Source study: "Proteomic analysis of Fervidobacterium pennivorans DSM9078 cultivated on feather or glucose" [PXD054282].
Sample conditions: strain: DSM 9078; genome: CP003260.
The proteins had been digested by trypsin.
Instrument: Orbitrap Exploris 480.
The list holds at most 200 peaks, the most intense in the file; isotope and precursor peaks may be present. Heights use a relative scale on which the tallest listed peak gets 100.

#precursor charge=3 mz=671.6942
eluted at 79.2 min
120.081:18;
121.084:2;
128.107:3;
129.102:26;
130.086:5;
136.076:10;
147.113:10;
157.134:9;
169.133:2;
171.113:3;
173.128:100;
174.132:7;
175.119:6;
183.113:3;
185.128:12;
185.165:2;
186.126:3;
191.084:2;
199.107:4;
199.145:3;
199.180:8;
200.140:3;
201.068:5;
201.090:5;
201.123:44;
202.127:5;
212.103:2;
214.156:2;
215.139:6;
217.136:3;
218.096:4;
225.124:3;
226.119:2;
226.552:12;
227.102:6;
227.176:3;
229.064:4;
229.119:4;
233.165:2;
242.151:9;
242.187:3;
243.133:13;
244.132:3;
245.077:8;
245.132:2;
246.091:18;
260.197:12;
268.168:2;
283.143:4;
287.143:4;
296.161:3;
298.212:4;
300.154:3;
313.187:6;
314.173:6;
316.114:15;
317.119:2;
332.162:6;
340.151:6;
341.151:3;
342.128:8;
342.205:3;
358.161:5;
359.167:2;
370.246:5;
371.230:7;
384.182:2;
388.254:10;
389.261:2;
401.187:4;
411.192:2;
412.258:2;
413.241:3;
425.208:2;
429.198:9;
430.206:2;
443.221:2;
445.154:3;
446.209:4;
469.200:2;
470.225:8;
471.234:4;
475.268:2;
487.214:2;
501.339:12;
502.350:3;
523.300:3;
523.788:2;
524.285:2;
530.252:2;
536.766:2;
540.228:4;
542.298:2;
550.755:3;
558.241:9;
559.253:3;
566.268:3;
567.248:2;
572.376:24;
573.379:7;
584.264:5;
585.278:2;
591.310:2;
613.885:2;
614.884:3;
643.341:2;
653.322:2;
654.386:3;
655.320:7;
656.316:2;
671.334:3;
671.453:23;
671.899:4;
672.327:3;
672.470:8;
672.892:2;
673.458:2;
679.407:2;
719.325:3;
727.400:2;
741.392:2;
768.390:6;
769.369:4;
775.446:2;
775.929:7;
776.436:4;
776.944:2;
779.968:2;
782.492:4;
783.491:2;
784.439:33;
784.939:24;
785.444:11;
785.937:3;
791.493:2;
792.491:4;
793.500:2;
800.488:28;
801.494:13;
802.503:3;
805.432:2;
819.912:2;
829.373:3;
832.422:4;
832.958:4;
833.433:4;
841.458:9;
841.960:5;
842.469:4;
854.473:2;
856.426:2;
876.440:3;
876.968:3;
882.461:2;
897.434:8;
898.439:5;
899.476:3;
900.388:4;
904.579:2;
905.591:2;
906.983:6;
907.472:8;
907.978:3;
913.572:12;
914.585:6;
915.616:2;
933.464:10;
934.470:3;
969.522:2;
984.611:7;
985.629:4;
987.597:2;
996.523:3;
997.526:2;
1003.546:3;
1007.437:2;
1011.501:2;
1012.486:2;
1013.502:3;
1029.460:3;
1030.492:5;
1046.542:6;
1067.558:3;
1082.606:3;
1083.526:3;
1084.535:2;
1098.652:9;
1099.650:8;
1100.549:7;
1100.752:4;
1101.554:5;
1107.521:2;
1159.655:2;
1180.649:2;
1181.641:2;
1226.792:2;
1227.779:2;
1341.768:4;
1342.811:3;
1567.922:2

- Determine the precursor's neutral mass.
  The expression (m/z − 1.00728) × 3 evaluates to 2012.061 Da.

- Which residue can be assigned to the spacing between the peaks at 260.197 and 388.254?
  Observed difference: 128.057. Matching residue: glutamine (Q). Residue mass: 128.059.

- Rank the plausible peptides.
  #1 SIMNPEDKNALEVALQLK (confident, 99%)

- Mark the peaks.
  [(147.11, "y1+"), (260.20, "y2+"), (388.25, "y3+"), (501.34, "y4+"), (572.38, "y5+"), (800.49, "y7+"), (913.57, "y8+"), (984.61, "y9+"), (1098.65, "y10+"), (1341.77, "y12+"), (784.44, "y14++"), (841.46, "y15++"), (906.98, "y16++"), (201.12, "b2+"), (332.16, "b3+"), (446.21, "b4+"), (1029.46, "b9+"), (550.76, "b10++"), (129.10, "y1-H2O+"), (130.09, "y1-NH3+"), (242.19, "y2-H2O+"), (370.25, "y3-H2O+"), (371.23, "y3-NH3+"), (727.40, "y13-NH3++"), (775.93, "y14-NH3++"), (183.11, "b2-H2O+"), (173.13, "a2+"), (157.13, "internal-AL-CO"), (171.11, "internal-VA"), (185.13, "internal-AL"), (199.11, "internal-PE-CO"), (212.10, "internal-NP"), (214.16, "internal-LQ-CO"), (215.14, "internal-LE-CO"), (217.14, "internal-IM-CO"), (218.10, "internal-MN-CO"), (225.12, "internal-LE-H2O"), (227.10, "internal-PE"), (229.12, "internal-EV"), (242.15, "internal-LQ"), (243.13, "internal-LE"), (245.08, "internal-ED"), (245.13, "internal-IM"), (246.09, "internal-MN"), (296.16, "internal-ALE-H2O"), (300.15, "internal-EVA"), (313.19, "internal-ALQ"), (314.17, "internal-ALE"), (342.13, "internal-PED"), (342.21, "internal-LEV"), (412.26, "internal-VALQ"), (413.24, "internal-ALEV"), (470.23, "internal-PEDK"), (487.21, "internal-EDKN"), (584.26, "internal-PEDKN"), (174.13, "a2+ isotope"), (202.13, "b2+ isotope"), (389.26, "y3+ isotope"), (573.38, "y5+ isotope"), (776.44, "y14-NH3++ isotope"), (776.94, "y14-NH3++ 2nd isotope"), (784.94, "y14++ isotope"), (785.44, "y14++ 2nd isotope"), (801.49, "y7+ isotope"), (802.50, "y7+ 2nd isotope"), (841.96, "y15++ isotope"), (842.47, "y15++ 2nd isotope"), (1099.65, "y10+ isotope")]